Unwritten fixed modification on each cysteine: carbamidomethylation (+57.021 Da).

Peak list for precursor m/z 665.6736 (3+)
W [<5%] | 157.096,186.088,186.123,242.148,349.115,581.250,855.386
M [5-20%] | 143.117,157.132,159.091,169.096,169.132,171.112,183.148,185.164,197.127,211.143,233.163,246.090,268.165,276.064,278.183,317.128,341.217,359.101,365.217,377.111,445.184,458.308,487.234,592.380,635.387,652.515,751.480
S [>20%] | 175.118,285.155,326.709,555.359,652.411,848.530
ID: GLNMAQGVCDTPVPPAVIR (very strong)
Molecular formula: C85H143N25O26S2
Monoisotopic mass: 1994.0078 Da
Error: -4.4 ppm
Explained intensity: 83%
Bonds covered: 9 of 18
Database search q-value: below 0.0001
Protein: Aminotransferase (NITMOv2_4823, A0A0K2GJS5)
Location: 29-47
Measured neutral mass: 1993.999 Da
Identified fragments: y1 (175.118) | y4 (458.308) | y5 (555.359) | y5^2+ (278.183) | y6 (652.411) | y6^2+ (326.709) | y7 (751.480) | y8 (848.530) | b2 (171.112) | b3 (285.155) | b5 (487.234) | y6-NH3 (635.387) | a2 (143.117) | GV internal (157.096) | PA internal (169.096) | PV-CO internal (169.132) | QG internal (186.088) | PV internal (197.127) | NM internal (246.090) | PAV internal (268.165) | CD internal (276.064) | NMA internal (317.128) | CDT-H2O internal (359.101) | VPPA internal (365.217) | CDT internal (377.111) | NMAQ internal (445.184)

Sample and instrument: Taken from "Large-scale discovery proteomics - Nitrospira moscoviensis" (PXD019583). Derived from Nitrospira moscoviensis. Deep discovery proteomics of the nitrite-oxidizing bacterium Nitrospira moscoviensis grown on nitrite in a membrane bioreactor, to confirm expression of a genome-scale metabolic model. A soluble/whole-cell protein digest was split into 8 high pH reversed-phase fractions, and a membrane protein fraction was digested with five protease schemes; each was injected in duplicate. Experimental condition: run type: fraction series; strain: M-1; genome: NZ_CP011801.1; material: cells; medium: NOB mineral salts medium with nitrite; setting: membrane bioreactor, steady state; extract: soluble protein fraction, high pH reversed-phase fractionated; fraction: high pH fraction 6. Digestion enzyme: trypsin. Mass spectrometer used: Q Exactive.